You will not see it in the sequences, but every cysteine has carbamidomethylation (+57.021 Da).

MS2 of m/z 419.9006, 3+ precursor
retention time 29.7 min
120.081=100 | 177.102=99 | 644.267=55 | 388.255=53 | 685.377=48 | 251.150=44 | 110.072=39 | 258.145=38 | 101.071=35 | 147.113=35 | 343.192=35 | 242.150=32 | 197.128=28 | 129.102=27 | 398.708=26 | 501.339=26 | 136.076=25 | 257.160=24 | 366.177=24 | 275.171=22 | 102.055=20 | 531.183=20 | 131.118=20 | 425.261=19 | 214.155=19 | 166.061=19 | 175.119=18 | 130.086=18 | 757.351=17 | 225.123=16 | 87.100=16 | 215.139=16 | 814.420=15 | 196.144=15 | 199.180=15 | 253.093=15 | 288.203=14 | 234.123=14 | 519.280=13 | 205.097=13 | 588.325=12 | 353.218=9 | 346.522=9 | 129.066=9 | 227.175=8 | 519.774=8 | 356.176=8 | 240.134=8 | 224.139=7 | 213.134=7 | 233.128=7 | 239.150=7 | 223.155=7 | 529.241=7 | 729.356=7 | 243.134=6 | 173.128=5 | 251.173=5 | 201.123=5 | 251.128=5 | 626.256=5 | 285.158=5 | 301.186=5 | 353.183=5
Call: IHDYDLLLQK
Estimated probability: 0.99
Alternatives: n/a
Modified residues: none | Chemical formula: C58H92N14O17 | Calculated mass: 1256.6765 Da | Error: +2.8 ppm | Share of listed intensity explained: 41% | Cleavages seen: 8 of 9 | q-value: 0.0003 | Order taken from the database: I1-H2
Matched peaks:
120.081=100 ? | 177.102=99 ? | 644.267=55 b5 | 388.255=53 y3 | 685.377=48 ? | 251.150=44 b2 | 110.072=39 immonium H | 258.145=38 y2-NH3 | 101.071=35 immonium Q | 147.113=35 y1 | 343.192=35 ? | 242.150=32 ? | 197.128=28 ? | 129.102=27 y1-H2O | 398.708=26 ? | 501.339=26 y4 | 136.076=25 immonium Y | 257.160=24 y2-H2O | 366.177=24 b3 | 275.171=22 y2 | 102.055=20 ? | 531.183=20 int HDYD | 131.118=20 ? | 425.261=19 ? | 214.155=19 ? | 166.061=19 ? | 175.119=18 ? | 130.086=18 y1-NH3 | 757.351=17 b6 | 225.123=16 ? | 87.100=16 ? | 215.139=16 ? | 814.420=15 ? | 196.144=15 ? | 199.180=15 ? | 253.093=15 ? | 288.203=14 ? | 234.123=14 ? | 519.280=13 ? | 205.097=13 ? | 588.325=12 ? | 353.218=9 ? | 346.522=9 ? | 129.066=9 ? | 227.175=8 ? | 519.774=8 ? | 356.176=8 ? | 240.134=8 ? | 224.139=7 ? | 213.134=7 ? | 233.128=7 ? | 239.150=7 ? | 223.155=7 a2 | 529.241=7 b4 | 729.356=7 a6 | 243.134=6 ? | 173.128=5 ? | 251.173=5 y4++ | 201.123=5 ? | 251.128=5 ? | 626.256=5 b5-H2O | 285.158=5 ? | 301.186=5 ? | 353.183=5 ?

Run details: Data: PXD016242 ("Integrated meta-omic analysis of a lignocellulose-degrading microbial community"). Recorded for this sample: organism: SEM1b microbial consortium (Ruminiclostridium thermocellum, Coprothermobacter proteolyticus, Methanothermobacter thermautotrophicus and others); material: cells from culture; medium: spruce cellulose medium; time: 23 h. Proteolysis: trypsin. Data were collected with HCD fragmentation on Q Exactive.